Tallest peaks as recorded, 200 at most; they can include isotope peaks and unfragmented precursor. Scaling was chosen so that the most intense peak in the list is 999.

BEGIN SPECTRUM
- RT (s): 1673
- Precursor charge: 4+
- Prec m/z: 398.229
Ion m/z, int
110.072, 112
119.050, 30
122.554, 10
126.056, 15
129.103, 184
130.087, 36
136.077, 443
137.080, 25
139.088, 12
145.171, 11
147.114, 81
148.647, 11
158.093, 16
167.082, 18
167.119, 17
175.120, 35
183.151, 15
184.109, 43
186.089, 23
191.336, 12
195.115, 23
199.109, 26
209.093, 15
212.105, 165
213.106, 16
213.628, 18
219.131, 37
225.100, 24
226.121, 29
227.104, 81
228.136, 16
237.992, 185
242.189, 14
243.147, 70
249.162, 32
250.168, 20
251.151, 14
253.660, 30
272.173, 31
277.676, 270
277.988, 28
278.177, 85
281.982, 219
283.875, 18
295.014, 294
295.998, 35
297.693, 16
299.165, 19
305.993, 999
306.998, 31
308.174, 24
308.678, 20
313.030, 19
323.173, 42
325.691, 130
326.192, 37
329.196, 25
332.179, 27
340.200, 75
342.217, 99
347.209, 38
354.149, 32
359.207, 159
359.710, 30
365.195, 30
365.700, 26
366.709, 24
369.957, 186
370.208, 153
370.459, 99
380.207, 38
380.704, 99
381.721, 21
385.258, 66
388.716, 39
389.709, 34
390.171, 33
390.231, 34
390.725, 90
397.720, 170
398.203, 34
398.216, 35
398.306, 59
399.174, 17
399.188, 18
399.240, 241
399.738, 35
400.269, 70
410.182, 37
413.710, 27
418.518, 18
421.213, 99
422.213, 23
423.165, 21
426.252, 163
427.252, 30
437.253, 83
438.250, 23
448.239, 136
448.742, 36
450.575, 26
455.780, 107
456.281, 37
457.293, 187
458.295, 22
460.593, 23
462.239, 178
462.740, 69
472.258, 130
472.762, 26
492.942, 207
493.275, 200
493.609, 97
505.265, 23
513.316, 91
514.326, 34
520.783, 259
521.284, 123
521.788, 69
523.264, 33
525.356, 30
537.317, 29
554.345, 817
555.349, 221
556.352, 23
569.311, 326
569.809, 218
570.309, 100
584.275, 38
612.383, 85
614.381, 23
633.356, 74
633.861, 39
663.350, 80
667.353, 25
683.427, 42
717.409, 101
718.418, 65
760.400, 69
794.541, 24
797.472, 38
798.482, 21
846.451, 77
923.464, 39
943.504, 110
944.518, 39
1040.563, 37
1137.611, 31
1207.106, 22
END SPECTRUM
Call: IPNKPPPEYPGPRK
Est. probability: 99%
Molecular formula: C74H116N20O19
Calculated monoisotopic mass: 1588.8726 Da
Backbone bonds with an ion: 12 of 13
Observed mass: 1588.887 Da
Assignments: 147.114: y1, 400.269: y3, 457.293: y4, 554.345: y5, 277.676: y5(2+), 717.409: y6, 359.207: y6(2+), 846.451: y7, 943.504: y8, 472.258: y8(2+), 1040.563: y9, 520.783: y9(2+), 1137.611: y10, 569.311: y10(2+), 633.356: y11(2+), 460.593: y12(3+), 492.942: y13(3+), 369.957: y13(4+), 437.253: b8(2+), 129.103: y1-18, 130.087: y1-17, 537.317: y5-17, 183.151: a2, 340.200: PNK internal, 390.171: PEY internal, 421.213: PPPE internal, 584.275: PPPEY internal, 136.077: imm Y, 137.080: imm Y+i, 278.177: y5(2+)+i, 359.710: y6(2+)+i, 370.208: y13(4+)+i, 370.459: y13(4+)+2i, 422.213: PPPE internal+i, 458.295: y4+i, 472.762: y8(2+)+i, 493.275: y13(3+)+i, 493.609: y13(3+)+2i, 521.284: y9(2+)+i, 521.788: y9(2+)+2i, 555.349: y5+i, 556.352: y5+2i, 569.809: y10(2+)+i, 570.309: y10(2+)+2i, 633.861: y11(2+)+i, 718.418: y6+i

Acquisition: The biological source of the sample is Homo sapiens. Enzyme: trypsin. Fragmentation was carried out by HCD.